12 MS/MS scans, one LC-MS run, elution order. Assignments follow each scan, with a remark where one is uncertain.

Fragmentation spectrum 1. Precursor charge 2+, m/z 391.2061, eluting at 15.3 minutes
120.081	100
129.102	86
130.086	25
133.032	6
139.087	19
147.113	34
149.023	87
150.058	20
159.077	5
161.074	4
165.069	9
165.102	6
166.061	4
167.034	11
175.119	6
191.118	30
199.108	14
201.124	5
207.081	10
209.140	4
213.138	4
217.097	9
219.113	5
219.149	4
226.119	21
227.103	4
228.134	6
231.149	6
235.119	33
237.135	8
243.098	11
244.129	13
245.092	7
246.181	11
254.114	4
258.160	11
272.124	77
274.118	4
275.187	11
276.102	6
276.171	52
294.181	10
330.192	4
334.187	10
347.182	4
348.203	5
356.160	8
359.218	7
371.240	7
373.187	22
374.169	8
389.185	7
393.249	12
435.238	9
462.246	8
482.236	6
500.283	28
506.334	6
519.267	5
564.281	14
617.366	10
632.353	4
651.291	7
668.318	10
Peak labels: 150.058: y1, 207.081: y2, 668.318: y6, 348.203: b3, 632.353: b6, 651.291: y6-NH3, 330.192: b3-H2O
Peptide candidates:
1. IPHVQGM 0.50
2. something unlisted 0.50
Measured neutral mass: 780.398 Da

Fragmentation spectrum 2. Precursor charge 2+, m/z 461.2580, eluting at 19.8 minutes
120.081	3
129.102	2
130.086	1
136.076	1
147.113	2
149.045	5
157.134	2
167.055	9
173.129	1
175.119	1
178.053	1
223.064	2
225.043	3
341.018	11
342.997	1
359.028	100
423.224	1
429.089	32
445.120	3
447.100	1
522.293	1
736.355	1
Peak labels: 147.113: y1, 423.224: y3, 522.293: y4, 129.102: y1-H2O, 130.086: y1-NH3, 120.081: imm. F
Peptide candidates:
1. ASLQVFEK 0.85
2. something unlisted 0.15
Chemical formula: C42H68N10O13 | From protein: NACHT, LRR and PYD domains-containing protein 2 (NLRP2, Q9NX02) | Residues: 71-78 | Measured neutral mass: 920.501 Da

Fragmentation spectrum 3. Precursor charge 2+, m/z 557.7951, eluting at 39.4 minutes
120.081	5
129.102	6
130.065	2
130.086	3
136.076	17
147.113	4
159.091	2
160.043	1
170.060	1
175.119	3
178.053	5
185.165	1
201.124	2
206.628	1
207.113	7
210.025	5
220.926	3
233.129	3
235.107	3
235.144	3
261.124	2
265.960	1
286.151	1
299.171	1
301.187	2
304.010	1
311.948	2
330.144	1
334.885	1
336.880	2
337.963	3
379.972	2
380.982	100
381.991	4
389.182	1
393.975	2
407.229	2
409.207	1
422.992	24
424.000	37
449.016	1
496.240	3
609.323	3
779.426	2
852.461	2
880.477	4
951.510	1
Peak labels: 147.113: y1, 409.207: y3, 496.240: y4, 609.323: y5, 779.426: y7, 880.477: y8, 951.510: y9, 235.107: b2, 129.102: y1-H2O, 130.086: y1-NH3, 207.113: a2, 120.081: imm. F, 136.076: imm. Y
Peptide candidates:
1. YATGILSFDK 0.95
Chemical formula: C52H79N11O16 | From protein: Haptoglobin (HP, P00738) | Residues: 370-379 | Measured neutral mass: 1113.576 Da

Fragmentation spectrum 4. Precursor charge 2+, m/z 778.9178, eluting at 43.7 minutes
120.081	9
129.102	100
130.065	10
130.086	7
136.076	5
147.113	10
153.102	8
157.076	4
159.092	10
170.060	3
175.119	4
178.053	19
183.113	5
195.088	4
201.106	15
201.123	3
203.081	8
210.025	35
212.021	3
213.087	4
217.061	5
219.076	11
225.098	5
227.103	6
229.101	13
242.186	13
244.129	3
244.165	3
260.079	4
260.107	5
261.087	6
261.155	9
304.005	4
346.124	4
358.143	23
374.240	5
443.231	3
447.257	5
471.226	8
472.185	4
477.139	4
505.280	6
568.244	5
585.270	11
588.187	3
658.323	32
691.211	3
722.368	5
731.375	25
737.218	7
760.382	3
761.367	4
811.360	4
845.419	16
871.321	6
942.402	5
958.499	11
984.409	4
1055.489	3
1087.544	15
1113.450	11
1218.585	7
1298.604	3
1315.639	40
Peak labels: 147.113: y1, 261.155: y2, 374.240: y3, 505.280: y4, 731.375: y6, 845.419: y7, 958.499: y8, 1087.544: y9, 1218.585: y10, 1315.639: y11, 658.323: y11++, 722.368: y12++, 242.186: b2, 129.102: y1-H2O, 130.086: y1-NH3, 244.129: y2-NH3, 1298.604: y11-NH3, 358.143: internal PME, 471.226: internal PMEI, 472.185: internal NPEM, 585.270: internal PMEIN
Peptide candidates:
1. LKPMEINPEMLNK 0.99
Chemical formula: C68H117N17O20S2 | From protein: Ubiquitin carboxyl-terminal hydrolase isozyme L1 (UCHL1, P09936) | Residues: 3-15 | Measured neutral mass: 1555.821 Da

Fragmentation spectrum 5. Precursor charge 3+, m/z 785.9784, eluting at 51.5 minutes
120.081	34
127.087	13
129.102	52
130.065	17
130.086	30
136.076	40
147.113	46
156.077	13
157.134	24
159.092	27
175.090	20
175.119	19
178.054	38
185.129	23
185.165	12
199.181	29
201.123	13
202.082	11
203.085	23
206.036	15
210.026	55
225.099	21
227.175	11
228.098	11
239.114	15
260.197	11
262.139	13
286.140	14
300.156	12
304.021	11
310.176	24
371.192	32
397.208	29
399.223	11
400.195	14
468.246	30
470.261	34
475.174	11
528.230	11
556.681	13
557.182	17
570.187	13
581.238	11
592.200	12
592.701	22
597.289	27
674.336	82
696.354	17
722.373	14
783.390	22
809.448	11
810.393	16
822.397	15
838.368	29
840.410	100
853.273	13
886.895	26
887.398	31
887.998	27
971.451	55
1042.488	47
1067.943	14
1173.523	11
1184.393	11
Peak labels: 147.113: y1, 310.176: y2, 397.208: y3, 468.246: y4, 597.289: y5, 696.354: y6, 783.390: y7, 840.410: y8, 971.451: y9, 1042.488: y10, 1173.523: y11, 556.681: b10++, 592.200: b11++, 129.102: y1-H2O, 130.086: y1-NH3, 822.397: y8-H2O, 228.098: b3-H2O, 300.156: internal VEA, 136.076: imm. Y, 557.182: b10++ iso1
Peptide candidates:
1. ASSHSTDLMEAMAMGSVEASYK, carrying an iron(III) ion in place of three protons (+52.911 Da) at an undetermined site 0.90
From protein: Isoform M1 of Pyruvate kinase PKM (PKM, P14618-2) | Residues: 401-422 | Measured neutral mass: 2354.913 Da

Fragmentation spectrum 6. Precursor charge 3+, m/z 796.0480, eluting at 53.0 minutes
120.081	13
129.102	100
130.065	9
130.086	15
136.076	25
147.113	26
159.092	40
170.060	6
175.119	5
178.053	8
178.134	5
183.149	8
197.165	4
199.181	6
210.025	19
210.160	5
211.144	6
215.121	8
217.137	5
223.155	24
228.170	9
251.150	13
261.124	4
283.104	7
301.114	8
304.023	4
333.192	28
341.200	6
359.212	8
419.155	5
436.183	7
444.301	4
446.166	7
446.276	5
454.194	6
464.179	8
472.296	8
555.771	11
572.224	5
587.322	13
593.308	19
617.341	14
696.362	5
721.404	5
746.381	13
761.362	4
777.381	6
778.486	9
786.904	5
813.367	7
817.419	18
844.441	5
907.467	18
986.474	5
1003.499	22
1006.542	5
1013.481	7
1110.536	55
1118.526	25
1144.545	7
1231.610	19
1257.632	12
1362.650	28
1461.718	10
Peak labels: 147.113: y1, 333.192: y2, 593.308: y4, 721.404: y5, 907.467: y7, 1006.542: y8, 251.150: b2, 986.474: b9, 129.102: y1-H2O, 130.086: y1-NH3, 223.155: a2, 120.081: imm. F, 136.076: imm. Y, 159.092: imm. W
Peptide candidates:
1. HISEGCVFIYCQVGEKPYWK 0.90
Chemical formula: C111H160N26O29S2 | From protein: Thioredoxin domain-containing protein 17 (TXNDC17, Q9BRA2) | Residues: 59-78 | Measured neutral mass: 2385.122 Da

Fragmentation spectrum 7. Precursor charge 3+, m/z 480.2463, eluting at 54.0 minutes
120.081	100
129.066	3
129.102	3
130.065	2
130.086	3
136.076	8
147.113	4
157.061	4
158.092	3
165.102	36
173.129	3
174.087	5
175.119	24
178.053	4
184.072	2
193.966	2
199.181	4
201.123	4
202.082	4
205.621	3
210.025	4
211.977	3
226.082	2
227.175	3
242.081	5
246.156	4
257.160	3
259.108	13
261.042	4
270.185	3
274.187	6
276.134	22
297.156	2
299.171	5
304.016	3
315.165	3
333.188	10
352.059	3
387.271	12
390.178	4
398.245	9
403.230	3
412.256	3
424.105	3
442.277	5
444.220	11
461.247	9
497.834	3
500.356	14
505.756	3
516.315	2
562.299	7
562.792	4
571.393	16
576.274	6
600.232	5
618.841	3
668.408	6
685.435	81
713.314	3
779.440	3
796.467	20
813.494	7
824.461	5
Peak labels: 175.119: y1, 246.156: y2, 333.188: y3, 461.247: y4, 600.232: y5, 713.314: y6, 202.082: b2, 315.165: b3, 158.092: y1-NH3, 444.220: y4-NH3, 184.072: b2-H2O, 297.156: b3-H2O, 174.087: a2
Peptide candidates:
1. NSILAQVLDQSAR, carrying an aluminium ion in place of three protons (+23.958 Da) at an undetermined site 0.90
From protein: Programmed cell death protein 5 (PDCD5, O14737) | Residues: 41-53 | Measured neutral mass: 1437.717 Da

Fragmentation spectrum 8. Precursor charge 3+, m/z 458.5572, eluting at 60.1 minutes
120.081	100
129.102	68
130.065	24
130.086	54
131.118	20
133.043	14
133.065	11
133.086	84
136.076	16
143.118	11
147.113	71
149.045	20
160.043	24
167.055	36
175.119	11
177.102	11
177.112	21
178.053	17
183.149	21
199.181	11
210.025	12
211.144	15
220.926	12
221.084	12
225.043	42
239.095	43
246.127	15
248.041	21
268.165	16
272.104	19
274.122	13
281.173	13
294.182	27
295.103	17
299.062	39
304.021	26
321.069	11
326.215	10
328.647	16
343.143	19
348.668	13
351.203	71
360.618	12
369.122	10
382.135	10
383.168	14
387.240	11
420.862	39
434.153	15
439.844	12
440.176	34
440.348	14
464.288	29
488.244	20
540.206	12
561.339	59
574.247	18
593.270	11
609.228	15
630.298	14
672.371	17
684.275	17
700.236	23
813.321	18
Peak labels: 147.113: y1, 700.236: y5, 813.321: y6, 420.862: y10+++, 561.339: b5, 281.173: b5++, 129.102: y1-H2O, 130.086: y1-NH3, 120.081: imm. F
Peptide candidates:
1. LFKTALEEEIK with an iron(III) ion in place of three protons (+52.911 Da); the site is not settled 0.35
2. something unlisted 0.65
Measured neutral mass: 1372.650 Da

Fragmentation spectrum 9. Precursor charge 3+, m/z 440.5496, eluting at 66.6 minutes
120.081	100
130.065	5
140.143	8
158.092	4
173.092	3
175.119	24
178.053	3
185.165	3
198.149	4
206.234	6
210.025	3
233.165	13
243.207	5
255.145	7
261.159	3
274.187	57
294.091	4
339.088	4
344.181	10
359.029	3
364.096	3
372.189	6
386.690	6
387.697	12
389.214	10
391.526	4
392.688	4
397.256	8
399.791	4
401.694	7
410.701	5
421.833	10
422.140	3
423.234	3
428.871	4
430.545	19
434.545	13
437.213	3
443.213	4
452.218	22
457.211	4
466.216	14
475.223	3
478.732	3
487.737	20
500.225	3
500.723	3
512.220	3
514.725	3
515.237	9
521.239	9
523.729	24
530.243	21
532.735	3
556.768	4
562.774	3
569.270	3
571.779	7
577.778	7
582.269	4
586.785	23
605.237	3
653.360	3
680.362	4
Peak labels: 175.119: y1, 274.187: y2, 389.214: y3, 530.243: y9++, 586.785: y10++, 391.526: y10+++, 261.159: b2, 158.092: y1-NH3, 372.189: y3-NH3, 521.239: y9-H2O++, 577.778: y10-H2O++, 233.165: a2, 434.545: precursor-H2O+++, 120.081: imm. F
Peptide candidates:
1. FLFGLVSEDVR plus a calcium ion in place of two protons (+37.947 Da), site not determined 0.90
From protein: NACHT, LRR and PYD domains-containing protein 5 (NLRP5, P59047) | Residues: 636-646 | Measured neutral mass: 1318.627 Da

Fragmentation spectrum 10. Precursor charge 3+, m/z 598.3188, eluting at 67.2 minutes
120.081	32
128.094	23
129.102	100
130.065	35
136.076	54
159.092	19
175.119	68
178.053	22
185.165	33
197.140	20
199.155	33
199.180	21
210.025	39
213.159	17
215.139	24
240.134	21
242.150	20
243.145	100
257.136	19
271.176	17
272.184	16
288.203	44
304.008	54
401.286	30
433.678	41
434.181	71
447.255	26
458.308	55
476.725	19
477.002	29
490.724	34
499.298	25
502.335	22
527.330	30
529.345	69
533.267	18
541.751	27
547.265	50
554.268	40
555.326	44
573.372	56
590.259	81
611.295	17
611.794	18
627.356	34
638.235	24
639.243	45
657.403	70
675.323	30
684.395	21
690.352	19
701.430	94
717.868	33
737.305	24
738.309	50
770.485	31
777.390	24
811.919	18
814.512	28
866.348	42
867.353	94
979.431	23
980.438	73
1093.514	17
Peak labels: nothing assigned
Peptide candidates: none found
Measured neutral mass: 1791.935 Da

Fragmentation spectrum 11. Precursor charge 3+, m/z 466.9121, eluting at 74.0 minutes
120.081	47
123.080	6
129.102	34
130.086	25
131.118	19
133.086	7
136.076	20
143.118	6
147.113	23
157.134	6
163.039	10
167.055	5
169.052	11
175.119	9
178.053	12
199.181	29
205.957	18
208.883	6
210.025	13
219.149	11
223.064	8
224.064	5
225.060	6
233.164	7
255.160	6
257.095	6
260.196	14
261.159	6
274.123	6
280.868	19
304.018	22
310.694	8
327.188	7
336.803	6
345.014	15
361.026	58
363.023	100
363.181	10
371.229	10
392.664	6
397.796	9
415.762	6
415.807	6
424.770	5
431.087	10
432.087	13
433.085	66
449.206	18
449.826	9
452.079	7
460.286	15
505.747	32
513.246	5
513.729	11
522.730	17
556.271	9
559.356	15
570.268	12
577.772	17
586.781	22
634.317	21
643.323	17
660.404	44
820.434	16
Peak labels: 147.113: y1, 260.196: y2, 513.246: y9++, 586.781: y10++, 643.323: y11++, 129.102: y1-H2O, 130.086: y1-NH3, 371.229: y3-H2O, 577.772: y10-H2O++, 634.317: y11-H2O++, 199.181: a2, 120.081: imm. F
Peptide candidates:
1. ILFVVDGLDELK with a calcium ion in place of two protons (+37.947 Da) (unlocalised) 0.40
2. something unlisted 0.60
Measured neutral mass: 1397.714 Da

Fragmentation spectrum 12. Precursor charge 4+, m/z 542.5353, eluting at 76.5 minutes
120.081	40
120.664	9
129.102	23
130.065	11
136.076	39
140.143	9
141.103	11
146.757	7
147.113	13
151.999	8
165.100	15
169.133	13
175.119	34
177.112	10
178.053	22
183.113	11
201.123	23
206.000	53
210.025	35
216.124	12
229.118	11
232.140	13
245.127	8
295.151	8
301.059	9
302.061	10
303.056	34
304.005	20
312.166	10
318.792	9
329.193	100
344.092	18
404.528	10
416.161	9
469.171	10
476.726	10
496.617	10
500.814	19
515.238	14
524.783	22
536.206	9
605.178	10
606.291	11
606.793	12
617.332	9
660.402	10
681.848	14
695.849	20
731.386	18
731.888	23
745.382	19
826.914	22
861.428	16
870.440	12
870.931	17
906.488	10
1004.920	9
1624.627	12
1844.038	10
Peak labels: 175.119: y1, 232.140: y2, 329.193: y3, 165.100: y3++, 606.291: y11++, 229.118: b2, 695.849: b12++, 745.382: b13++, 826.914: b14++, 312.166: y3-NH3, 861.428: b15-H2O++, 201.123: a2, 120.081: imm. F, 136.076: imm. Y, 606.793: y11++ iso1
Peptide candidates:
1. DLEKPFLLPVEAVYSVPGR with a calcium ion in place of two protons (+37.947 Da) (unlocalised) 0.90
From protein: Elongation factor Tu, mitochondrial (TUFM, P49411) | Residues: 256-274 | Measured neutral mass: 2166.112 Da

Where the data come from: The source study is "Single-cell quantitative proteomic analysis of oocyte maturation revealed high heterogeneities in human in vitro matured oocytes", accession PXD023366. Source species: Homo sapiens. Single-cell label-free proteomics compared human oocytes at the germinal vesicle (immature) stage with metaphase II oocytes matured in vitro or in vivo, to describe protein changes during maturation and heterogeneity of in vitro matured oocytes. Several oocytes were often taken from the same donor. The sample: material: oocyte (single cell); time: metaphase II; treatment: in vitro maturation. Protease used: trypsin. Data were collected with HCD fragmentation on Q Exactive HF.